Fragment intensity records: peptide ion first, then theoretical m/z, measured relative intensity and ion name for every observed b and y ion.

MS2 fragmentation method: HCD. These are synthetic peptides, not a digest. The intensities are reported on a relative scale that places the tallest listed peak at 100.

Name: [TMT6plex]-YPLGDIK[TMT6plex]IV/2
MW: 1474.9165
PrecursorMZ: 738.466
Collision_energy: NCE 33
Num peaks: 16
231.170 4 y2
393.234 100 b1
490.286 3 b2
542.352 8 y8++
588.428 10 y3
603.370 5 b3
623.384 22 b7++
660.392 3 b4
679.926 23 b8++
701.512 27 y4
775.419 23 b5
816.539 2 y5
873.561 7 y6
888.503 3 b6
986.645 3 y7
1083.698 54 y8

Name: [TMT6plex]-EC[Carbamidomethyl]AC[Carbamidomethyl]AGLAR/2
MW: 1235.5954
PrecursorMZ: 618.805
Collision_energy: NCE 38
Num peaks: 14
175.119 98 y1
246.156 9 y2
359.213 37 b1
416.262 9 y4
487.299 10 y5
519.243 18 b2
590.281 23 b3
647.329 11 y6
718.366 14 y7
750.311 25 b4
821.348 16 b5
878.397 100 y8
991.454 27 b7
1062.491 17 b8

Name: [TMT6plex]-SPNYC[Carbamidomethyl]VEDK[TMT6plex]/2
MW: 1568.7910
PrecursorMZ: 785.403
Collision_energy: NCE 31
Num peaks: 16
317.202 97 b1
376.276 100 y1
491.303 29 y2
528.298 10 b3
620.345 23 y3
627.305 52 y8++
691.361 19 b4
719.414 19 y4
851.392 11 b5
879.444 23 y5
950.460 12 b6
1042.508 15 y6
1079.503 20 b7
1156.551 3 y7
1194.530 76 b8
1253.603 98 y8

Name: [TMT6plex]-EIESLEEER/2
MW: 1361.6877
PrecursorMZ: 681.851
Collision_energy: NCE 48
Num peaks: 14
175.119 100 y1
304.162 51 y2
359.213 78 b1
433.204 11 y3
472.297 24 b2
562.247 2 y4
601.339 35 b3
675.331 2 y5
688.371 28 b4
762.363 6 y6
801.456 5 b5
891.405 1 y7
930.498 3 b6
1004.490 2 y8

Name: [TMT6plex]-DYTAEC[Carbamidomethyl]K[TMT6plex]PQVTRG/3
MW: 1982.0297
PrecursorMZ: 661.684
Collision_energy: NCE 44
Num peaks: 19
232.140 12 y2
333.188 15 y3
345.197 100 b1
432.257 10 y4
507.816 6 y7++
508.260 34 b2
560.315 11 y5
587.832 7 y8++
609.308 44 b3
657.368 52 y6
663.842 28 b7++
680.345 30 b4
687.872 5 y10++
738.396 6 y11++
776.398 8 b9++
809.388 33 b5
819.927 9 y12++
969.419 12 b6
1174.656 5 y8

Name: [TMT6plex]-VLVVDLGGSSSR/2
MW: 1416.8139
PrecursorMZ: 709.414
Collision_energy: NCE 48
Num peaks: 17
175.119 45 y1
262.151 9 y2
329.239 100 b1
349.183 5 y3
436.215 5 y4
442.323 68 b2
493.237 5 y5
541.391 41 b3
550.258 11 y6
640.460 8 b4
663.342 74 y7
755.486 42 b5
778.369 7 y8
877.437 6 y9
925.592 2 b7
976.506 4 y10
1089.590 6 y11